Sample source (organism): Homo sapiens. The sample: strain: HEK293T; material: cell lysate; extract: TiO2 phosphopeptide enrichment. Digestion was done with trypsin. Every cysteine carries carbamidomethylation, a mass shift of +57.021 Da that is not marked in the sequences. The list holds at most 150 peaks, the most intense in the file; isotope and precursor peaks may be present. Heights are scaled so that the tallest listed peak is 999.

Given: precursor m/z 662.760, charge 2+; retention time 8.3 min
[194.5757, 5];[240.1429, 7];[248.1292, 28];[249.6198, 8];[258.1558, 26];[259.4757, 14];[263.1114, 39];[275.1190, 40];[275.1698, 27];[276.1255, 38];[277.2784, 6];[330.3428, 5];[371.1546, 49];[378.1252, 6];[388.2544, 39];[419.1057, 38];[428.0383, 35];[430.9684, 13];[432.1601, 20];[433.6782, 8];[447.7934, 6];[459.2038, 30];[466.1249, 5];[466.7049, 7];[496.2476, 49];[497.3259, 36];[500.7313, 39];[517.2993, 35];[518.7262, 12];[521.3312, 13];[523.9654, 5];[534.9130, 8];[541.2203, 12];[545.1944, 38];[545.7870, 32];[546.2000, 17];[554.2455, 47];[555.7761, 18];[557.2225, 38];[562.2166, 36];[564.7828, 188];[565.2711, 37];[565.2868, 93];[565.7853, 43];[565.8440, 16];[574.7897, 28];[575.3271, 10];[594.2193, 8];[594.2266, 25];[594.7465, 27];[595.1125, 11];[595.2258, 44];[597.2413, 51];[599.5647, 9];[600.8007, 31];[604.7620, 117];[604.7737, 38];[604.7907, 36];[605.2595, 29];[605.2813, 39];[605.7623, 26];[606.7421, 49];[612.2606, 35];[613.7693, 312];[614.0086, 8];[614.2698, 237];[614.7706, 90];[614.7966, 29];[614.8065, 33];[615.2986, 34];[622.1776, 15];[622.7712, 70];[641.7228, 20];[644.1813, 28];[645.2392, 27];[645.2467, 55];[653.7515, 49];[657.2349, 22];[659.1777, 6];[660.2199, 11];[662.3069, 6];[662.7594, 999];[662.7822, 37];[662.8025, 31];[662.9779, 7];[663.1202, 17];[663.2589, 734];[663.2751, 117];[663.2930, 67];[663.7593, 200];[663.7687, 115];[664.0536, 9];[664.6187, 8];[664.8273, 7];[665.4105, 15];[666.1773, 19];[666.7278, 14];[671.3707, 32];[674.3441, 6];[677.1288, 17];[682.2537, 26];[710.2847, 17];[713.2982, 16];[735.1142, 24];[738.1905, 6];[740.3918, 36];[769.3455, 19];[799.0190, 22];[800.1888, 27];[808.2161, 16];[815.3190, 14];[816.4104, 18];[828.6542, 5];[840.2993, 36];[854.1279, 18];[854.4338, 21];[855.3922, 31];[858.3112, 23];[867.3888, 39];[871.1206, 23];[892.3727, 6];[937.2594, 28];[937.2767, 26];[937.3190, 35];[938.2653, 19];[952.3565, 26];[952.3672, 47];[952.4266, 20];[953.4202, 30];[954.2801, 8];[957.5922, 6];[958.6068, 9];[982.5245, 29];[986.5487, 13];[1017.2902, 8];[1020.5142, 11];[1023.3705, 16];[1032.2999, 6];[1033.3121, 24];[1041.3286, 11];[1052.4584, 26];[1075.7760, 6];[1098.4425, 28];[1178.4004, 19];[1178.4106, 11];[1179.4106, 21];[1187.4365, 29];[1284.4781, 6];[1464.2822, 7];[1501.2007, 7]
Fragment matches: 275.1698 y2+; 371.1546 b3-H2O+; 388.2544 y3+; 419.1057 internal HNS(ph); 517.2993 y4+; 594.2266 y9++; 613.7693 prec-H3PO4++; 614.2698 prec-H3PO4++ 13C; 614.7706 prec-H3PO4++ 13C2; 653.7515 prec-H2O++; 662.7594 prec++; 671.3707 y6-H3PO4+; 769.3455 y6+; 808.2161 b6+; 937.2594 b7+; 938.2653 b7+ 13C; 952.3672 b8-H3PO4+; 1033.3121 b8-NH3+; 1178.4004 b9+; 1179.4106 b9+ 13C; 1187.4365 y9+
Suggested sequence: HHNS(ph)T(ph)AELQK (very high)
Formula: C48H79N17O23P2 | Matched intensity: 34% | Backbone bonds with an ion: 6 of 9 | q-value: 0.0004 | Source protein: Multidrug resistance-associated protein 1 (ABCC1, P33527) | Protein positions: 927-936 | Organism: Homo sapiens | Measured neutral mass: 1323.505 Da | Residues the ladder does not order: H2-S4, T5-A6